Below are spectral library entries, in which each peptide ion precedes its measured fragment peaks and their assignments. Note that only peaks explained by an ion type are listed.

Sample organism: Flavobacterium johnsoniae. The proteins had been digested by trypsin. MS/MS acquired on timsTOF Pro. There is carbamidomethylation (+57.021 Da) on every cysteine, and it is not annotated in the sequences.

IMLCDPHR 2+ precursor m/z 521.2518
[
217.1369, 23 a2
274.1217, 12 int(LC)
399.1971, 8 y6^2
409.2290, 83 y3
524.2648, 31 y4
667.2712, 10 y5-NH3
684.2888, 56 y5
797.3724, 100 y6
928.4107, 5 y7
]
Est. probability: 99%

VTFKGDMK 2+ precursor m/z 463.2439
[
276.1707, 19 int(FK)
278.1548, 22 y2
330.1831, 9 b3-H2O
377.2221, 3 int(TFK)
393.1802, 4 y3
405.2023, 8 y7-NH3^2
432.1895, 9 y4-H2O
448.2195, 19 int(FKGD)
450.2000, 28 y4
454.7364, 7 precursor-NH3^2
458.2753, 5 b4-H2O
560.2862, 13 y5-H2O
578.2978, 57 y5
648.3399, 39 b6
725.3648, 100 y6
779.3848, 3 b7
826.4175, 68 y7
]
Est. probability: 99%